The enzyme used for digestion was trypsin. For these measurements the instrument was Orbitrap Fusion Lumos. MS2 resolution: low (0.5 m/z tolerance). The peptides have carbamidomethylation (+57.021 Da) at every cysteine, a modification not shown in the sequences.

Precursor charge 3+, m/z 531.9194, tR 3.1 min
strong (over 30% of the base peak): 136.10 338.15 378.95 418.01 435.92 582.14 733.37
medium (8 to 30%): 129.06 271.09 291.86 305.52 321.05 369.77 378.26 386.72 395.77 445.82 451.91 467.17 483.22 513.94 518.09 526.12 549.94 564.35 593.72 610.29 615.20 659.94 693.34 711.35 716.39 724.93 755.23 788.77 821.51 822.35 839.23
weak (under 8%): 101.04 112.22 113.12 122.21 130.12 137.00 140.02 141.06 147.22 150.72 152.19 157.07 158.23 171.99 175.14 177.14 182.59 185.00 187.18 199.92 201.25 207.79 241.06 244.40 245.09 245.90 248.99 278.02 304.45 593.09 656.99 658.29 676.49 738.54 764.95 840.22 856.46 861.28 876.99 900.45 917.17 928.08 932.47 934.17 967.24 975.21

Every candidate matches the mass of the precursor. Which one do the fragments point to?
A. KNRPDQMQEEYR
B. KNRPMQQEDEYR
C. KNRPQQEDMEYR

Option: B; peptide: KNRPMQQEDEYR.

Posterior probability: 0.99
Fragment ions:
imm(Y) 136.10
y11^2 733.37
y2 338.15
y4 582.14
y3 467.17
prec-H2O^3 526.12
y5 711.35
y6 839.23
b6^2 378.26
y2-NH3 321.05
y8^2 549.94
y4^2 291.86
b6 755.23
b5-NH3 610.29
b9^2 564.35
y10^2 676.49
y6 iso1 840.22
y1-H2O 157.07
a1 101.04
y1 175.14
y7 967.24